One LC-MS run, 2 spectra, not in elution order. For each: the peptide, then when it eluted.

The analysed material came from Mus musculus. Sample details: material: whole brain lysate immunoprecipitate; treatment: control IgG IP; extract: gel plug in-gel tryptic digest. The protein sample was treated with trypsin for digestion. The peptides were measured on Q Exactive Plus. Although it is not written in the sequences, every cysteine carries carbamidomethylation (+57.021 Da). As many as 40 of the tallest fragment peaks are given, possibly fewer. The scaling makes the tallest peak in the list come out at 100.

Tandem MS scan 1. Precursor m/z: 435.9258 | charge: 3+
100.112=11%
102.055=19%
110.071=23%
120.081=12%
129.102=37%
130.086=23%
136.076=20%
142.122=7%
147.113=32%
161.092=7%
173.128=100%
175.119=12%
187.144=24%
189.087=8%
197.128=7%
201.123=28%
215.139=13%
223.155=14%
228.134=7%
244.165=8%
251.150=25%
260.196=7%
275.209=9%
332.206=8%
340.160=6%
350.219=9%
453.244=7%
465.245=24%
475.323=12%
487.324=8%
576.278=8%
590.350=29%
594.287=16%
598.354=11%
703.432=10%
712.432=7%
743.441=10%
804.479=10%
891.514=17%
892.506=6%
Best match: SLLTSTIN(deam)SIKK
ID confidence: 0.99
Assigned peaks: 129.102: y(1)-H2O, 130.086: y(1)-NH3, 147.113: y(1), 161.092: internal TS-CO, 173.128: a(2), 187.144: internal LT-CO, 189.087: internal TS, 197.128: internal LT-H2O, 201.123: b(2), 215.139: internal LT, 275.209: y(2), 475.323: y(4), 590.350: y(5), 703.432: y(6), 804.479: y(7), 891.514: y(8)
Eluted at 78.0 min

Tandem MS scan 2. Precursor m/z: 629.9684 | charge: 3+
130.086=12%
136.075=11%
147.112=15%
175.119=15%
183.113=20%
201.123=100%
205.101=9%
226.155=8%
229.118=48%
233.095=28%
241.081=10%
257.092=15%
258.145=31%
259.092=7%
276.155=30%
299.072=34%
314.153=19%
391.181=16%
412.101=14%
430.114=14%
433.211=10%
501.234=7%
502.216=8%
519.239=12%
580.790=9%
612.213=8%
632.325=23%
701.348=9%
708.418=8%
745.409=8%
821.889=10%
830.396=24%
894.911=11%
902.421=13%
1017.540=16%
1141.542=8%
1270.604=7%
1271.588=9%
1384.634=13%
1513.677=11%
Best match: VEEEEERNQILQN(deam)EK
ID confidence: 0.99
Assigned peaks: 130.086: y(1)-NH3, 147.112: y(1), 201.123: a(2), 229.118: b(2), 241.081: internal EE-H2O, 258.145: y(2)-H2O, 259.092: internal EE, 276.155: y(2), 391.181: y(3), 501.234: y(4)-H2O, 502.216: y(4)-NH3, 519.239: y(4), 632.325: y(5), 701.348: y(11)^2, 745.409: y(6), 821.889: y(13)-NH3^2, 830.396: y(13)^2, 894.911: y(14)^2
Eluted at 52.5 min